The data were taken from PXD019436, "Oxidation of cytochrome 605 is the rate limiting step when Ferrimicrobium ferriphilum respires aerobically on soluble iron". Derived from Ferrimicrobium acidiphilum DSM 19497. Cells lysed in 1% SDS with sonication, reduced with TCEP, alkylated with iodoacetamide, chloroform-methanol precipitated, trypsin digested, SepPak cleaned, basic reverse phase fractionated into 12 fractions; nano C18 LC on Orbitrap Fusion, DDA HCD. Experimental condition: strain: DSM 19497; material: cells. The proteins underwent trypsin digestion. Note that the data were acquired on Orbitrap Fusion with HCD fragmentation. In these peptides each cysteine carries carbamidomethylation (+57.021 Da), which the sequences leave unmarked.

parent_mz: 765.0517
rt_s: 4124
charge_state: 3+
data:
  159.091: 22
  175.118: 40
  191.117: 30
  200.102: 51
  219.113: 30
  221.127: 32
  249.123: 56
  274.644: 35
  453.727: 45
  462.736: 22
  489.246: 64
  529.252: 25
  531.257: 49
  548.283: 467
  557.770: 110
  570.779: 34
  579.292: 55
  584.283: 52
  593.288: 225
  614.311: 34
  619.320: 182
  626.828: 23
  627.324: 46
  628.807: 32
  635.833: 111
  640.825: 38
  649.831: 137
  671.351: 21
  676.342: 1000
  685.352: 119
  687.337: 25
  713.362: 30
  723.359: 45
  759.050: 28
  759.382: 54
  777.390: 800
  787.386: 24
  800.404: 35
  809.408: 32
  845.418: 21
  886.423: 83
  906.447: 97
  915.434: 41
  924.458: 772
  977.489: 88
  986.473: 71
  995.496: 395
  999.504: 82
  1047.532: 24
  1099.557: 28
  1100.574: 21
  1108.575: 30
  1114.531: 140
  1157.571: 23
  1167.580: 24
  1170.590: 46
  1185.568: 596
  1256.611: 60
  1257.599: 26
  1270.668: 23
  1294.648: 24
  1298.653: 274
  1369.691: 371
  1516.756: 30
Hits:
* AQSWLHYIDALAFTGAPFER 0.99
Mods: none
Calculated mass: 2292.1328 Da
Mass error: +0.2 ppm
Bonds covered: 13 of 19
Protein match: Putative lipoprotein YerB (yerB, A0A0D8FX20)
Residues: 179-198
Taxon: Ferrimicrobium acidiphilum
Residues whose order the peaks leave open: A1-Q2, S3-H6, P17-E19
Ion assignments: [(676.342, "y6"), (777.390, "y7"), (924.458, "y8"), (1185.568, "b10"), (548.283, "y4"), (995.496, "y9"), (1369.691, "b12"), (1298.653, "b11"), (593.288, "b10 2+"), (619.320, "y5"), (1114.531, "b9"), (649.831, "b11 2+"), (685.352, "b12 2+"), (557.770, "b9 2+"), (906.447, "y8-H2O"), (977.489, "y9-H2O"), (886.423, "b7"), (999.504, "b8"), (489.246, "y9-H2O 2+"), (249.123, "int(FT)"), (759.382, "prec-NH3 3+"), (584.283, "b10-H2O 2+"), (200.102, "b2"), (531.257, "y4-NH3"), (453.727, "y8-H2O 2+"), (723.359, "b6"), (175.118, "y1"), (640.825, "b11-H2O 2+"), (800.404, "b14-H2O 2+"), (274.644, "y4 2+"), (809.408, "b14 2+"), (221.127, "int(FT-CO)"), (1108.575, "y10"), (219.113, "int(AF)"), (191.117, "int(AF-CO)"), (1516.756, "b13"), (759.050, "prec-H2O 3+"), (1047.532, "y18 2+"), (1294.648, "y12"), (1157.571, "a10"), (462.736, "y8 2+"), (159.091, "imm(W)"), (845.418, "y15-H2O 2+")]